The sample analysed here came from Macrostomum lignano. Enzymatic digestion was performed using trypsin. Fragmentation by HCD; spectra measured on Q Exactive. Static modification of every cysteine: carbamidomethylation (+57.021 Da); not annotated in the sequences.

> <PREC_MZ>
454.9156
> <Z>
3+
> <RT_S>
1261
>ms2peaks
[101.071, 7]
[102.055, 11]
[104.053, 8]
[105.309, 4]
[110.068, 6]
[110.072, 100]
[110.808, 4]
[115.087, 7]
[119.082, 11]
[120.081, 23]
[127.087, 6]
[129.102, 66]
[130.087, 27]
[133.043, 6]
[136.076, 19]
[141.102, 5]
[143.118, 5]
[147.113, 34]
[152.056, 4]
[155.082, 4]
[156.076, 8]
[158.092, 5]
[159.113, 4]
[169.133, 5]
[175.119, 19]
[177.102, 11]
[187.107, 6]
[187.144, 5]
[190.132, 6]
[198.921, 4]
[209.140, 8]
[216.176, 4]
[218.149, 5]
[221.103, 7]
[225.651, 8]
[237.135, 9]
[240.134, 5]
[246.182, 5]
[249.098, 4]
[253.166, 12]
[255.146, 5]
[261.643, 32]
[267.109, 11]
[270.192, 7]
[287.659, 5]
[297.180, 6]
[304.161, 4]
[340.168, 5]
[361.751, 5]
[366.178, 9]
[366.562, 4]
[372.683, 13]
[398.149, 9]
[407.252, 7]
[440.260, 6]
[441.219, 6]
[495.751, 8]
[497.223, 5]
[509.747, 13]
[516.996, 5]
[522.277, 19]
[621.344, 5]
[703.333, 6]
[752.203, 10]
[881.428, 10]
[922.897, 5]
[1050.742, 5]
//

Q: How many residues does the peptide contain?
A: Residues: 11.

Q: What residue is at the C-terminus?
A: Lysine (K)

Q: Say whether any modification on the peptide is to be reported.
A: No, there is none to report.

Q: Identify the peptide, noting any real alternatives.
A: LRHDVMEHVVK - 0.99

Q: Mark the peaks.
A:
102.055 → immonium E
104.053 → immonium M
110.072 → immonium H
127.087 → b2-NH3++
129.102 → y1-H2O
130.087 → y1-NH3
147.113 → y1
209.140 → internal HV-CO
237.135 → internal HV
246.182 → y2
249.098 → internal EH-H2O
253.166 → b2-NH3
261.643 → b4++
267.109 → internal EH
270.192 → b2
366.178 → internal EHV
398.149 → internal MEH
407.252 → b3
441.219 → b7++
509.747 → b8++
522.277 → b4
621.344 → b5
881.428 → b7

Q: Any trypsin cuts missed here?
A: Missed after R2; count 1.

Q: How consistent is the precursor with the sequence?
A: m/z calculated: 454.9152. Resulting error: +0.9 ppm.

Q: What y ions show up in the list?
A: y1 and y2.